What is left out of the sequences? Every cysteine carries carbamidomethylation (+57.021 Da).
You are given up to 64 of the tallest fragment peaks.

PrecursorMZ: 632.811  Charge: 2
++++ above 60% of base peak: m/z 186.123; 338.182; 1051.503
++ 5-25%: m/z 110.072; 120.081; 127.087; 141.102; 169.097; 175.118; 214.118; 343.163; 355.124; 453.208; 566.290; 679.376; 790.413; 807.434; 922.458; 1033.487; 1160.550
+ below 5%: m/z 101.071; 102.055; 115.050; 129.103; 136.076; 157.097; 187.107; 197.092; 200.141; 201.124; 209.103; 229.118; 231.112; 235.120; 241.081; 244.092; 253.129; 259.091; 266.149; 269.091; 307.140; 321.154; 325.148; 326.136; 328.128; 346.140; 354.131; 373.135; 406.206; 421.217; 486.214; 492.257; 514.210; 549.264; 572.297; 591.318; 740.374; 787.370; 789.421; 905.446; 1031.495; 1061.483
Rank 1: NVEDQLLDYR
Match probability: 0.99
Modifications: none
Calculated mass: 1263.6095 Da
Intensity explained: 76%
Cleavages seen: 8 of 9
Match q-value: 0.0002
Source protein: AAEL008829-PA (AaeL_AAEL008829, A0A1S4FKP5)
Protein positions: 1715-1724
Taxon: Aedes aegypti
Precursor neutral mass: 1263.607 Da
Residues whose order the peaks leave open: N1-V2
Fragment ions: 175.118 y1 +R; 338.182 y2 +Y; 453.208 y3 +D; 566.290 y4 +L; 679.376 y5 +L; 807.434 y6 +Q; 922.458 y7 +D; 1051.503 y8 +E; 214.118 b2 +NV; 343.163 b3 +E; 321.154 y2-NH3; 549.264 y4-NH3; 789.421 y6-H2O; 790.413 y6-NH3; 1033.487 y8-H2O; 197.092 b2-NH3; 325.148 b3-H2O; 326.136 b3-NH3; 186.123 a2; 201.124 int(VE-CO); 229.118 int(VE); 244.092 int(DQ); 355.124 int(EDQ-H2O); 373.135 int(EDQ); 101.071 imm(Q); 102.055 imm(E); 136.076 imm(Y)

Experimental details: Species of origin: Aedes aegypti aegypti. The sample: material: eggshell from mature ovarian follicles; extract: 6 M guanidine hydrochloride extraction, gel band; time: 4 days after blood meal. The proteins underwent trypsin digestion. Mass spectrometer: Q Exactive Plus.